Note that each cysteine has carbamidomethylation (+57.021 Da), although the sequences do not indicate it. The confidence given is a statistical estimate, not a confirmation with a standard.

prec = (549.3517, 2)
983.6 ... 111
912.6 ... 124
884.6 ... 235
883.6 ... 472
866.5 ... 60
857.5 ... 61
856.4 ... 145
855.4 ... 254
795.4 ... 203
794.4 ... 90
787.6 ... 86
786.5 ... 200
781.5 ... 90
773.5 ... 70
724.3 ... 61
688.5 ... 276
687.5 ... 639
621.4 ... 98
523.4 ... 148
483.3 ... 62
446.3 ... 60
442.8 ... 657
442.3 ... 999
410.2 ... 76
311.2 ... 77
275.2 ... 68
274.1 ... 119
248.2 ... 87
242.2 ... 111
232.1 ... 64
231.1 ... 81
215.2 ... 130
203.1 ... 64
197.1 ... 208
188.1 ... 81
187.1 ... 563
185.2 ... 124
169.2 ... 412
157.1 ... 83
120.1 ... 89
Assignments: 187.1 a2+ | 197.1 b2-H2O+ | 215.2 b2+ | 231.1 y2-NH3+ | 248.2 y2+ | 442.3 y9++ | 687.5 y7+ | 688.5 y7+ iso1 | 786.5 y8+ | 787.6 y8+ iso1 | 866.5 y9-NH3+ | 883.6 y9+ | 884.6 y9+ iso1
Potential peptides:
* TIPVGGVIITK (90%)
Molecular formula: C51H92N12O14; Error: +3.0 ppm; Matched intensity: 53%; Cleavages seen: 4 of 10; Taxon: Nitrosopumilus maritimus; Order taken from the database: T1-I2, G5-I9, T10-K11

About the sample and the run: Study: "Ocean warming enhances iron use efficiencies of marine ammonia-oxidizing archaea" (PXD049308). Species sampled: Nitrosopumilus maritimus SCM1. Mid-exponential cells; proteins extracted by modified bead-beating method, trypsin digested; LC-MS/MS on Dionex nanoLC coupled to Thermo Orbitrap Fusion. Experimental condition: strain: SCM1; material: whole cells; medium: trace metal clean medium with 1 mM ammonia. The peptides come from proteins digested with trypsin. The mass spectrometer used for acquisition was Orbitrap Fusion. Fragment m/z values are accurate only to about 0.5.